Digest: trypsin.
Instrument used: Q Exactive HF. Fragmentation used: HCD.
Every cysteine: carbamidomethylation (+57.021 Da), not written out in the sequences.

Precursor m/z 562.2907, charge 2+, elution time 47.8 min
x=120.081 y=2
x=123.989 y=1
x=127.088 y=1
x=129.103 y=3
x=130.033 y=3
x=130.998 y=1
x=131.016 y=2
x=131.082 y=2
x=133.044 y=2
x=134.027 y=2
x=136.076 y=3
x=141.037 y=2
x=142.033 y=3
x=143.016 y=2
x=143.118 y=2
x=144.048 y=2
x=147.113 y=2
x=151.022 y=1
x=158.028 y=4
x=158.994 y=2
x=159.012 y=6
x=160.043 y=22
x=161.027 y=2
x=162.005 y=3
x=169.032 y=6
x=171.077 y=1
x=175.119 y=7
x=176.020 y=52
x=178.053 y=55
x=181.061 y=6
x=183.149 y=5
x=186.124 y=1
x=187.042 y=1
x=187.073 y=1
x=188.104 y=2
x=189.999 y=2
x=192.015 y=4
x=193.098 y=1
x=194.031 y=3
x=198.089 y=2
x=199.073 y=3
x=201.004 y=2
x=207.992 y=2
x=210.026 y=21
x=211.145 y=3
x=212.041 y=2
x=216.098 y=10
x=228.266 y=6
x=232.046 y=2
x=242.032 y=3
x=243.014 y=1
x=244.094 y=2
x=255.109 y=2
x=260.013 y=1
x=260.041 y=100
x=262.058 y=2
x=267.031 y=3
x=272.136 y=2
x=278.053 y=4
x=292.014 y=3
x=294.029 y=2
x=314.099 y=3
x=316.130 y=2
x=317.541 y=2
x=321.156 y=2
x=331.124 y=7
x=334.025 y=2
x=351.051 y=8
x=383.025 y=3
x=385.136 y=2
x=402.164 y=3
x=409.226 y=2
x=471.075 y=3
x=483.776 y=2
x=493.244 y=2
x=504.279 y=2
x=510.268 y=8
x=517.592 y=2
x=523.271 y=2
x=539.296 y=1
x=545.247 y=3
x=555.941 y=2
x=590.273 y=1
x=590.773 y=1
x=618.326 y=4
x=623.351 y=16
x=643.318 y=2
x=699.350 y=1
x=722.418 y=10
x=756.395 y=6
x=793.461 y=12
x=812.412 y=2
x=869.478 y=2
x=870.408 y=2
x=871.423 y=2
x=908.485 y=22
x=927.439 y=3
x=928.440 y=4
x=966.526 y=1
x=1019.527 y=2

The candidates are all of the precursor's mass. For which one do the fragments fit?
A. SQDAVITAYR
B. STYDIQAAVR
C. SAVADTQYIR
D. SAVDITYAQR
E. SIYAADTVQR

A (SQDAVITAYR). The b and y ion matches total 10 for A, 1 for B, 2 for C, 1 for D and 2 for E.

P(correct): 99%
Assigned peaks:
immonium Y	136.08
y1+	175.12
a2+	188.10
b2-H2O+	198.09
b2-NH3+	199.07
b2+	216.10
b3-NH3+	314.10
y2-NH3+	321.16
b3+	331.12
b4-NH3+	385.14
b4+	402.16
y3+	409.23
y4-NH3+	493.24
y4+	510.27
y5+	623.35
y6+	722.42
y7+	793.46
y8+	908.49
y9-NH3+	1019.53
Probably mixed in: DRPGICLDHNLSER (3+), giving b2+ 272.14, y4+ 504.28, b5+ 539.30, b7+ 812.41, y7+ 870.41, b8+ 927.44